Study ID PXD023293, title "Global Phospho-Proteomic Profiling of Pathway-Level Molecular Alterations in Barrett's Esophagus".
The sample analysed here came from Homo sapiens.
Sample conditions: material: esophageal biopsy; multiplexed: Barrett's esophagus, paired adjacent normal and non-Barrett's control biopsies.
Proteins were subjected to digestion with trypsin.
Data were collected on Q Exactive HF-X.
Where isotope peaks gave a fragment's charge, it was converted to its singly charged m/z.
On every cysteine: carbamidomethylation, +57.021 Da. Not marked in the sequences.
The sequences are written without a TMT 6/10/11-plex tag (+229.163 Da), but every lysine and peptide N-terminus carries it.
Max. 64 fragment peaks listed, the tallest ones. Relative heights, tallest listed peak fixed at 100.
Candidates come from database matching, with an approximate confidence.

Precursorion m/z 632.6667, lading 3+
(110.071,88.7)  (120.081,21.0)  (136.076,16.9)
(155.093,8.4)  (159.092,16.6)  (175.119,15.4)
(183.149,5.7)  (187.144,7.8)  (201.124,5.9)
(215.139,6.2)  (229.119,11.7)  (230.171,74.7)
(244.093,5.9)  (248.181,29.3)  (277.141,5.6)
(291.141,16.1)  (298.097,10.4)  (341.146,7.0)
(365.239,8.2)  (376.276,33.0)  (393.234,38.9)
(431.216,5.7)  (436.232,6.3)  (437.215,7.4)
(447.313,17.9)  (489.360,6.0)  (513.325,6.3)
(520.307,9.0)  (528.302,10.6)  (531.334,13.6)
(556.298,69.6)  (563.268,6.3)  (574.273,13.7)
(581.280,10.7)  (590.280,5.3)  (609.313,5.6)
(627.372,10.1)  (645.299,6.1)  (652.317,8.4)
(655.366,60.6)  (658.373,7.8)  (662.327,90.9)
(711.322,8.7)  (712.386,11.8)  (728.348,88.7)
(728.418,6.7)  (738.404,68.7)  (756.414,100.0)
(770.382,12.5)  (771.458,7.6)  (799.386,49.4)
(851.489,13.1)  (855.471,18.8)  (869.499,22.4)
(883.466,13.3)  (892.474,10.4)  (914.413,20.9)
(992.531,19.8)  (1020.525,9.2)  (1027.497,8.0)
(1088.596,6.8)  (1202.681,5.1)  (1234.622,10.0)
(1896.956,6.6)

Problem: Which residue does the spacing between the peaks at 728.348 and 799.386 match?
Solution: Gap: 71.038 | Match: alanine (A) | Residue mass: 71.037

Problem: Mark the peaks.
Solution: 437.215 y3+ +RDF, 574.273 y4+ +H, 728.348 y6+ +PG, 799.386 y7+ +A, 914.413 y8+ +D, 1027.497 y9+ +I, 393.234 b1+ +Y, 556.298 b2+ +Y, 655.366 b3+ +V, 756.414 b4+ +T, 869.499 b5+ +I, 711.322 y6-NH3+, 738.404 b4-H2O+, 851.489 b5-H2O+, 365.239 a1+, 528.302 a2+, 627.372 a3+, 728.418 a4+, 187.144 int TI-CO, 201.124 int VT, 215.139 int TI, 229.119 int ID, 341.146 int DAPG, 563.268 int PGHRD, 110.071 immonium H, 120.081 immonium F, 136.076 immonium Y, 230.171 whole tag

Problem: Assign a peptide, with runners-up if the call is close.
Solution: {"YYVTIIDAPGHRDF": "99%"}

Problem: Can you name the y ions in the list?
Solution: y3, y4, y6, y7, y8 and y9.

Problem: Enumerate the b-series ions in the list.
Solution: b1, b2, b3, b4 and b5.